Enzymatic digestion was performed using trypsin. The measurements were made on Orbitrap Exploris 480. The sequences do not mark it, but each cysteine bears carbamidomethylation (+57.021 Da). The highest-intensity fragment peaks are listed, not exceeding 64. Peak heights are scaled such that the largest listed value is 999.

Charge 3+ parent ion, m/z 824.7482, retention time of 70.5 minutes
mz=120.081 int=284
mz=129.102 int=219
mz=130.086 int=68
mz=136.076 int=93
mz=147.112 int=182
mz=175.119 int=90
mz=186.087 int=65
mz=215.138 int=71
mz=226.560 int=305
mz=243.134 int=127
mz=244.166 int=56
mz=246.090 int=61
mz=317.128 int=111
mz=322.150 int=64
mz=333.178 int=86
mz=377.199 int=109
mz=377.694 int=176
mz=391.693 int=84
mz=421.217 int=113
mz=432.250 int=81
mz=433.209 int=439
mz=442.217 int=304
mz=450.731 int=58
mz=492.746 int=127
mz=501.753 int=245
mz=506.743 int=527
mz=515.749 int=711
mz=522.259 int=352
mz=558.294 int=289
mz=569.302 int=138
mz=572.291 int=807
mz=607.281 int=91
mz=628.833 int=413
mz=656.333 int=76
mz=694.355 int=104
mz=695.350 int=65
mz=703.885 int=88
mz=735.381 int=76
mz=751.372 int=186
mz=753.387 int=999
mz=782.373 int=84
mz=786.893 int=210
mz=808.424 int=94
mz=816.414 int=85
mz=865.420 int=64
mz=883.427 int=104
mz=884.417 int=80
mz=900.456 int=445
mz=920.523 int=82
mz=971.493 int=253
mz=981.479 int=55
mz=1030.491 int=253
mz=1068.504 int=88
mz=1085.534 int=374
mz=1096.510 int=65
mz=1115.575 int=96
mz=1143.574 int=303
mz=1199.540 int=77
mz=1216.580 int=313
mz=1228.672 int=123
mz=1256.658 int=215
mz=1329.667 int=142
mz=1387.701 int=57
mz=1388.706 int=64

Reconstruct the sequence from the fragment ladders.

The precursor ion (m/z 824.7482, charge 3+) has a neutral mass of 2471.223 Da.

Reading the y ions from the C-terminus, with water plus a proton (19.018) as the start:
y1 147.112: +128.094 = K
y? 333.178: +186.066 = perhaps W, or A + D, or E + G (order unknown)
y? 432.250: +99.072 = V
y? 569.302: +137.052 = H
y? 656.333: +87.031 = S
y? 753.387: +97.054 = P
y? 900.456: +147.069 = F
y? 971.493: +71.037 = A
y? 1085.534: +114.041 = N
y? 1216.580: +131.046 = M
y? 1329.667: +113.087 = L/I
Subtract the last y ion from the whole peptide (MH+): 1142.56 = a gap, left open

b ladder, starting at 1.007 for a proton, read from the N-terminus:
b? 522.259: +521.252 = a gap, left open
b? 782.373: +260.114 = perhaps L/I + M(+15.99), or P + Y (order unknown)
b? 883.427: +101.054 = T
b? 1030.491: +147.064 = F
b? 1143.574: +113.083 = L/I
b? 1256.658: +113.084 = L/I
b? 1387.701: +131.043 = M

Partial sequence: [521.252][260.114]TFLLMNAFPSHV[186.066]K. L stands for leucine or isoleucine, which have the same mass.

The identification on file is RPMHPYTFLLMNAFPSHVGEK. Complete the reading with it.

521.252: RPMH, 521.253 by calculation
260.114: PY, 260.116 by calculation
186.066: GE, 186.064 by calculation
Total: 2471.224 Da calculated, 2471.223 Da from the precursor.

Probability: 99%
Fragment matches:
147.112  y1
333.178  y3
432.250  y4
569.302  y5
656.333  y6
753.387  y7
377.199  y7(2+)
900.456  y8
450.731  y8(2+)
971.493  y9
1085.534  y10
1216.580  y11
1329.667  y12
522.259  b4
782.373  b6
391.693  b6(2+)
883.427  b7
442.217  b7(2+)
1030.491  b8
515.749  b8(2+)
1143.574  b9
572.291  b9(2+)
1256.658  b10
628.833  b10(2+)
1387.701  b11
694.355  b11(2+)
751.372  b12(2+)
786.893  b13(2+)
129.102  y1-H2O
130.086  y1-NH3
735.381  y7-H2O
1068.504  y10-NH3
1199.540  y11-NH3
865.420  b7-H2O
433.209  b7-H2O(2+)
506.743  b8-H2O(2+)
1115.575  a9
186.087  internal NA
246.090  internal MN
317.128  internal MNA
322.150  internal PSH
421.217  internal PSHV
607.281  internal PSHVGE
120.081  imm. F
136.076  imm. Y
1388.706  b11 13C